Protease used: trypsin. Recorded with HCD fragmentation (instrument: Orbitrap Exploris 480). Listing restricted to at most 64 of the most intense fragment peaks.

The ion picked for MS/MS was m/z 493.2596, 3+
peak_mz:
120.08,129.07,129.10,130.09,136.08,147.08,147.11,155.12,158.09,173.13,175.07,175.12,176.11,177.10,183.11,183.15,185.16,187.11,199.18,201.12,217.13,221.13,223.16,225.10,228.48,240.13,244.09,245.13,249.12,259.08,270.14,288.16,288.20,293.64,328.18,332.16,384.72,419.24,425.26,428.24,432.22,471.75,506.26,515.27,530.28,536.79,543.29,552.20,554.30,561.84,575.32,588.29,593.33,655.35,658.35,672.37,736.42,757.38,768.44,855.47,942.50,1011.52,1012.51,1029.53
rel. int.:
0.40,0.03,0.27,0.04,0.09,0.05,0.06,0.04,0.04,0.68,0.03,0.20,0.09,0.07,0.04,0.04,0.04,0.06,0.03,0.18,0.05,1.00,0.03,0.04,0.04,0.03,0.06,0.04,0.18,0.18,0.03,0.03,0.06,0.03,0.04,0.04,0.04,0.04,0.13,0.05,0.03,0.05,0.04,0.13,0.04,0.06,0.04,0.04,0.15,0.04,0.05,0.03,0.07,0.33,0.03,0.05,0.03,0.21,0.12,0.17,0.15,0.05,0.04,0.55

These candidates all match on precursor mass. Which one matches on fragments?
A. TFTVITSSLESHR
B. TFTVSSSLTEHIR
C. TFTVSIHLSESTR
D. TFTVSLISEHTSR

Result: B, TFTVSSSLTEHIR. Matched b and y ions stand at 4 for A, 15 for B, 6 for C and 6 for D.

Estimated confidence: very high
Assignments: immonium F = 120.08 | SS-CO internal = 147.08 | y1-NH3 = 158.09 | TV-CO internal = 173.13 | SS internal = 175.07 | y1 = 175.12 | TV-H2O internal = 183.11 | VS internal = 187.11 | TV internal = 201.12 | a2 = 221.13 | b2 = 249.12 | TVS-H2O internal = 270.14 | TVS internal = 288.16 | y2 = 288.20 | y5++ = 328.18 | b3-H2O = 332.16 | y6++ = 384.72 | y7-H2O++ = 419.24 | y3 = 425.26 | y7++ = 428.24 | y8++ = 471.75 | y9-H2O++ = 506.26 | y9++ = 515.27 | y4 = 554.30 | y5 = 655.35 | y6 = 768.44 | y7 = 855.47 | y8 = 942.50 | y9-H2O = 1011.52 | y9-NH3 = 1012.51 | y9 = 1029.53